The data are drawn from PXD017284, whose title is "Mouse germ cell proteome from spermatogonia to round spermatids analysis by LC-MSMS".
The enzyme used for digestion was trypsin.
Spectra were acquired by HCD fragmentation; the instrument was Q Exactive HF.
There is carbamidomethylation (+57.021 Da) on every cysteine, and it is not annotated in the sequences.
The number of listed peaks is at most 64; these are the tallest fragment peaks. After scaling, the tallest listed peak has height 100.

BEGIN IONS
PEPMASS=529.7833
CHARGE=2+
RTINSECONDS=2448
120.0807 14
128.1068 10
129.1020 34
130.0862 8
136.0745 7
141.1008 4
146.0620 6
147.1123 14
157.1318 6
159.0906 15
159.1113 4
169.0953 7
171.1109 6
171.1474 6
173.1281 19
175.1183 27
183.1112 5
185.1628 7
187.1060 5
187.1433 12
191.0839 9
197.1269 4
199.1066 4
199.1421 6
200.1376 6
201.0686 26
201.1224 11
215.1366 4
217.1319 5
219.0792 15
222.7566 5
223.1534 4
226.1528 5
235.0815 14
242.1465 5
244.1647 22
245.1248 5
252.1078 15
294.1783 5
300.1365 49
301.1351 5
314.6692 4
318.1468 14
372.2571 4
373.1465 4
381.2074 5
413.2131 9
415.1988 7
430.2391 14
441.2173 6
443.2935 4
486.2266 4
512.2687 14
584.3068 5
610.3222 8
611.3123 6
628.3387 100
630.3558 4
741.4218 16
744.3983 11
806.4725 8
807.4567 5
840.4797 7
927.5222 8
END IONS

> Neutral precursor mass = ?
The expression (m/z − 1.00728) × 2 evaluates to 1057.552 Da.

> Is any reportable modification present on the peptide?
Nope.

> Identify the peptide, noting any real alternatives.
* MSVLPTPASR (prob. 0.99)

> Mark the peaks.
141.1008 [PA-CO internal], 159.1113 [SV-CO internal], 169.0953 [PA internal], 171.1109 [PT-CO internal], 175.1183 [y1], 187.1060 [SV internal], 191.0839 [a2], 199.1066 [PT internal], 201.0686 [b2-H2O], 219.0792 [b2], 245.1248 [y2-NH3], 300.1365 [b3-H2O], 314.6692 [y6 2+], 318.1468 [b3], 413.2131 [y4-NH3], 430.2391 [y4], 610.3222 [y6-H2O], 628.3387 [y6], 741.4218 [y7], 927.5222 [y9]

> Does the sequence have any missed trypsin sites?
None were missed.

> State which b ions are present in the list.
b2 and b3.

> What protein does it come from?
G2 and S phase-expressed protein 1 (Gtse1, Q8R080), residues 513 to 522.

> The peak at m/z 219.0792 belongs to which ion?
The peak at m/z 219.0792 comes from b2, that is, the first 2 residues (MS), charge 1+.